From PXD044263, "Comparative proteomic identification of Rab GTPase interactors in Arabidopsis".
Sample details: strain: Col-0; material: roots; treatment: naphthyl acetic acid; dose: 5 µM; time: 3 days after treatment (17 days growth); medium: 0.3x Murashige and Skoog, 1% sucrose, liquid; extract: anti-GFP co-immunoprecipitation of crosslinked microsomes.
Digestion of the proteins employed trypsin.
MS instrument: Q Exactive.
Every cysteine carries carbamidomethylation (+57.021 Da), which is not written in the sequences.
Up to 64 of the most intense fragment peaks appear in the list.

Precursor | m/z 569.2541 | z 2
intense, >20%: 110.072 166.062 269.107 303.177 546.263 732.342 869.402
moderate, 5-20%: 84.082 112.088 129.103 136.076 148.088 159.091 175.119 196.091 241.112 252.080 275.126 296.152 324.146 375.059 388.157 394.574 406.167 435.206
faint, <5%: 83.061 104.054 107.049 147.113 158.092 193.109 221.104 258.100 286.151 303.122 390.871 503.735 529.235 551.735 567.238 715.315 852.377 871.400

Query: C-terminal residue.
R (arginine).

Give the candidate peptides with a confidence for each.
MHHWNEQR (prob. 0.99)

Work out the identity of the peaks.
immonium M	104.054
immonium H	110.072
immonium R-17	112.088
y1-17	158.092
immonium W	159.091
y1	175.119
a2	241.112
b2	269.107
int. HH	275.126
y2-17	286.151
int. HW-28	296.152
y2	303.177
int. HW	324.146
b3-18	388.157
b3	406.167
y6^2	435.206
y7^2	503.735
y4-17	529.235
y4	546.263
y5-17	715.315
y5	732.342
y6-17	852.377
y6	869.402

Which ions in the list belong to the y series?
y1, y2, y4, y5, y6 and y7.

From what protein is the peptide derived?
Probable cytochrome c oxidase subunit 5C-1 (At2g47380, O22912), residues 36 to 43; it is shared, with other genes numbering 3.